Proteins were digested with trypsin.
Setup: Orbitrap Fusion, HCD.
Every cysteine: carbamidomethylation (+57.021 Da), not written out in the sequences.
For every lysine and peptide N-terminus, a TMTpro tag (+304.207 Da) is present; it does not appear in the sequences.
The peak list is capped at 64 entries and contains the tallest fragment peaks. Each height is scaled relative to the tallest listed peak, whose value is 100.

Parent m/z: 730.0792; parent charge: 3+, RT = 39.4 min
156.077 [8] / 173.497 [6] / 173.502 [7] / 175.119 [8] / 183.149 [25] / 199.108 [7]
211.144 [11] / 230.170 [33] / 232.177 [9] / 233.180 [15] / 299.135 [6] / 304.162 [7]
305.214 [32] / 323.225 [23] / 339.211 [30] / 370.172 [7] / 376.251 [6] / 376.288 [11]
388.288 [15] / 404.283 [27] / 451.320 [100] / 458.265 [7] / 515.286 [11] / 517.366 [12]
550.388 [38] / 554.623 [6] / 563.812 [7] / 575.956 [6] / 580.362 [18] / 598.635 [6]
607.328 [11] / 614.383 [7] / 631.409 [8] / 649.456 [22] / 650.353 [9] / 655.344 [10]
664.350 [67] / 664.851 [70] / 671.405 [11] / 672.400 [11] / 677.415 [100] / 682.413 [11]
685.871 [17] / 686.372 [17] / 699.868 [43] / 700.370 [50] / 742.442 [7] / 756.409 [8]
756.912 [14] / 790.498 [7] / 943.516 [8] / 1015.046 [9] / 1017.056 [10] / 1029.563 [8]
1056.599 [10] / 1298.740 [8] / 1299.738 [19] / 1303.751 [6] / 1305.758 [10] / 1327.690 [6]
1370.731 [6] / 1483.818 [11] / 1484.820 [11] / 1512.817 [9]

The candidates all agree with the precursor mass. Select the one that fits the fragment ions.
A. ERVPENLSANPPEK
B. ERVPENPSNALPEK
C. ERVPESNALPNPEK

Choice B (ERVPENPSNALPEK).

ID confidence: 99%
Ions assigned: 451.320 = y_1 | 580.362 = y_2 | 677.415 = y_3 | 339.211 = y_3++ | 790.498 = y_4 | 458.265 = b_5++ | 1029.563 = b_6 | 515.286 = b_6++ | 563.812 = b_7++ | 607.328 = b_8++ | 1327.690 = b_9 | 664.350 = b_9++ | 699.868 = b_10++ | 756.409 = b_11++ | 672.400 = b_3-NH3 | 655.344 = b_9-H2O++ | 299.135 = int(NPS) | 370.172 = int(PSNA) | 305.214 = tag ion | 664.851 = b_9++ isotope | 700.370 = b_10++ isotope